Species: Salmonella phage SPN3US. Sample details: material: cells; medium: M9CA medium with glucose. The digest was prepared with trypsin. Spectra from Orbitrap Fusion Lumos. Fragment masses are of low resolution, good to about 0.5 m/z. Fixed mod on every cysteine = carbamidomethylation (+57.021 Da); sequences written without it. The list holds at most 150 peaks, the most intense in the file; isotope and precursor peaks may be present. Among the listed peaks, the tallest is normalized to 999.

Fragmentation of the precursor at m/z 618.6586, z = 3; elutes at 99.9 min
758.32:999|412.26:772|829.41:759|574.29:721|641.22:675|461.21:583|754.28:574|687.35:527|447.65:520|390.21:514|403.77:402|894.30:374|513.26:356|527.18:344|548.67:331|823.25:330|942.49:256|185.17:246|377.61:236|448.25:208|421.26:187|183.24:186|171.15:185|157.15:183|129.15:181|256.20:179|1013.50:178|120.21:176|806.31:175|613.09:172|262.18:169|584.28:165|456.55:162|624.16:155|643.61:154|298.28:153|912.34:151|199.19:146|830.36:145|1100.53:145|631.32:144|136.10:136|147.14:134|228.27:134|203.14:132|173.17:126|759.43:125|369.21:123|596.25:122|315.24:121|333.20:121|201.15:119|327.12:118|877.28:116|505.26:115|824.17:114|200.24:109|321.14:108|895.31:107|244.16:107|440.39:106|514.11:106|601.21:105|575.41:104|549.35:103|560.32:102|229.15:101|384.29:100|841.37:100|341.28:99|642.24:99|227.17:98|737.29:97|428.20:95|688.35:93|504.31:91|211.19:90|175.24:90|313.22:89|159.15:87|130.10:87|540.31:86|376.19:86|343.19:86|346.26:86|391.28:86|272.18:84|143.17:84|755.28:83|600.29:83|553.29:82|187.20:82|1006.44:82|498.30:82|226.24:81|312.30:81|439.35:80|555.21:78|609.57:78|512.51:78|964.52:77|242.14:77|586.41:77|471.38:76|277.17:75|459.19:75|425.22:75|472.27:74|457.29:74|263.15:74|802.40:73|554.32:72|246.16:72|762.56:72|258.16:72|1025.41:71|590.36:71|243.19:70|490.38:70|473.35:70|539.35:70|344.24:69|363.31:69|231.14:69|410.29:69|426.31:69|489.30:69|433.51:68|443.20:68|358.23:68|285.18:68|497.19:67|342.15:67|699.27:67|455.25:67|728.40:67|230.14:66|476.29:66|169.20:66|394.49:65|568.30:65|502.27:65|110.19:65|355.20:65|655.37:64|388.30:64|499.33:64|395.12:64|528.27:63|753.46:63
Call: unidentified
Neutral mass: 1852.954 Da